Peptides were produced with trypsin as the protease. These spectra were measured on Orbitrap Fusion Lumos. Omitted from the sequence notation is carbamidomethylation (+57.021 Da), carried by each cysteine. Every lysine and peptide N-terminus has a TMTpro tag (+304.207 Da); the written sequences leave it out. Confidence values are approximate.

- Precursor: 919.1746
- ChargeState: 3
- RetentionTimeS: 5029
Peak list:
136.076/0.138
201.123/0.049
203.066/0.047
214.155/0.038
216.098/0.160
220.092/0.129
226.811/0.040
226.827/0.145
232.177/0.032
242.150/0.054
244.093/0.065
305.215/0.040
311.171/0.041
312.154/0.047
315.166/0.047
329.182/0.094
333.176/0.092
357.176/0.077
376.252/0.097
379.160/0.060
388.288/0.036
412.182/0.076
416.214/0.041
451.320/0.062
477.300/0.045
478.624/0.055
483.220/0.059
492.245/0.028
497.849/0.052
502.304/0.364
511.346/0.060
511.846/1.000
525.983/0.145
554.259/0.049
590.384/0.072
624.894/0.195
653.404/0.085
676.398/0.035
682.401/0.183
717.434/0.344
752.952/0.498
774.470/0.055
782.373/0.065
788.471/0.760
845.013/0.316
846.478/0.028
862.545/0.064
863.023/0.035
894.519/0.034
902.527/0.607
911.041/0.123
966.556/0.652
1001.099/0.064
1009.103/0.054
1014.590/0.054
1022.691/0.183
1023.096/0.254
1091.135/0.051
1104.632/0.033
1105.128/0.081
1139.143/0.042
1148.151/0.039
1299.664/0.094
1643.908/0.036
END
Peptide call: ATLKPEGQAALDQLYSQLSN
Estimated confidence: 99%
Precursor mass error: -1.1 ppm
Matched intensity: 77%
Bonds covered: 17 of 19
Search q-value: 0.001
Termini: one end was not made by the enzyme
Residues the ladder does not order: P5-E6, S19-N20
Peak labels: 220.092 [y2]; 333.176 [y3]; 376.252 [b1]; 477.300 [b2]; 590.384 [b3]; 1022.691 [b4]; 511.846 [b4++]; 624.894 [b6++]; 653.404 [b7++]; 717.434 [b8++]; 752.952 [b9++]; 788.471 [b10++]; 845.013 [b11++]; 902.527 [b12++]; 966.556 [b13++]; 1023.096 [b14++]; 1104.632 [b15++]; 1148.151 [b16++]; 203.066 [y2-NH3]; 315.166 [y3-H2O]; 1014.590 [b14-NH3++]; 1139.143 [b16-H2O++]; 201.123 [LS internal]; 214.155 [QL-CO internal]; 216.098 [SQ internal]; 242.150 [QL internal]; 244.093 [DQ internal]; 311.171 [SQL-H2O internal]; 329.182 [SQL internal]; 357.176 [LDQ internal]; 379.160 [YSQ internal]; 412.182 [PEGQ internal]; 416.214 [SQLS internal]; 483.220 [PEGQA internal]; 492.245 [QLYS internal]; 554.259 [PEGQAA internal]; 136.076 [imm Y]; 305.215 [intact tag]; 1105.128 [b15++ isotope]